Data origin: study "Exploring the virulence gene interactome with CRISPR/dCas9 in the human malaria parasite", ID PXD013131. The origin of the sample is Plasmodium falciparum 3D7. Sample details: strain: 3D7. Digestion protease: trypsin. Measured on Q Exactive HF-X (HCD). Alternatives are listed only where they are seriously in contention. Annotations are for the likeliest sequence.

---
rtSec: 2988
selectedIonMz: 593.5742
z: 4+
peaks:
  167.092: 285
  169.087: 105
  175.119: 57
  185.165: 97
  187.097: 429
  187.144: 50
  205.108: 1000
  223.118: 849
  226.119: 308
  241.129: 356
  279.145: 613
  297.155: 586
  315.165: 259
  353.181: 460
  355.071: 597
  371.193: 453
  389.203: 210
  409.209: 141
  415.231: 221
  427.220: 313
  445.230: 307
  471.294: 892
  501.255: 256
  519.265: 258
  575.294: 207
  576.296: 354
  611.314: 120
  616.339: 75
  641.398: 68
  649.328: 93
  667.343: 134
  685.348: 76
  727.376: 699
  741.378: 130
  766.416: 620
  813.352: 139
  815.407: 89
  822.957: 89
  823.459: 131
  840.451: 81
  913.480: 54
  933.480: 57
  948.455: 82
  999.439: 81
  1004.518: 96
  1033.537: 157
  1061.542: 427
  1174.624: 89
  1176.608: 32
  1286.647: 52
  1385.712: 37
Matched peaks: 471.29: y4 | 641.40: y6 +GI | 1033.54: y9 +DNY | 766.42: y14^2+ | 822.96: y15^2+ +I | 415.23: b4 | 727.38: b7 +PSQ | 840.45: b8 +I | 297.16: b3-17 | 823.46: y15^2+ M+1
First choice: KGQTPSQIGATLRDNYGIPQVK
Certainty: probable, 90%
Modifications: none; Molecular formula: C103H171N31O33; Monoisotopic mass: 2370.2656 Da; From protein: 40S ribosomal protein S15 (PF3D7_1358800, Q8IDB0); Position in protein: 43-64; Organism: Plasmodium falciparum; Neutral mass: 2370.268 Da; Order not shown by the fragments: K1-T4, P5-Q7, G9-R13, D14-Y16, G17-I18, P19-K22